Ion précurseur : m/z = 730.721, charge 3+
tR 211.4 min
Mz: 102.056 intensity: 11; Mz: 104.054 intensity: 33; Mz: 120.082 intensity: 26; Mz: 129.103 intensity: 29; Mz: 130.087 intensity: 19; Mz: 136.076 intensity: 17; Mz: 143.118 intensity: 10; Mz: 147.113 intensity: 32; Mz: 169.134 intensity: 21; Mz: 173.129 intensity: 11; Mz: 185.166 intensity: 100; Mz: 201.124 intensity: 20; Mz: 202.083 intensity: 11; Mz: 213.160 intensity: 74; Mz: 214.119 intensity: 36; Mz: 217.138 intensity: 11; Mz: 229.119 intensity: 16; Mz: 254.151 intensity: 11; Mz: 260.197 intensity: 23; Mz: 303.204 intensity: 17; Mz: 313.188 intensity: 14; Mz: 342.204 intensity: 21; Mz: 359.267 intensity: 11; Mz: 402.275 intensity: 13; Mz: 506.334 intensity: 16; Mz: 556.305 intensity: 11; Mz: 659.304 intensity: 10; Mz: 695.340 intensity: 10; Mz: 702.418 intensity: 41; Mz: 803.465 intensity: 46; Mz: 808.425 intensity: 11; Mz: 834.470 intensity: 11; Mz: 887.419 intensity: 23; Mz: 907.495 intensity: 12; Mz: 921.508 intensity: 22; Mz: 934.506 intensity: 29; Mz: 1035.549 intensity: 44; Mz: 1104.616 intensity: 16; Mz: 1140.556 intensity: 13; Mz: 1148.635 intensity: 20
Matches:
- IVEVDVDANSLNSNDVFVLK, confident, 99%
Chemical formula: C96H156N24O34
Explained intensity: 63%
Cleavages seen: 12 of 19
From protein: Scinderin (SCIN, Q9Y6U3)
Precursor neutral mass: 2189.141 Da
Identified fragments: 185.166: a2, 213.160: b2, 1035.549: y9, 702.418: y6-H2O, 147.113: y1, 129.103: y1-H2O, 120.082: immonium F, 260.197: y2, 921.508: y8, 342.204: b3, 1148.635: y10, 201.124: internal SL, 130.087: y1-NH3, 303.204: y5^2, 229.119: internal VE, 506.334: y4, 102.056: immonium E, 359.267: y3, 173.129: internal SL-CO, 556.305: b5, 202.083: internal NS, 834.470: y7

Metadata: Species of origin: Homo sapiens. The sample: material: cell line; strain: IGROV1. Cleavage enzyme: trypsin. For these spectra the fragmentation method was HCD.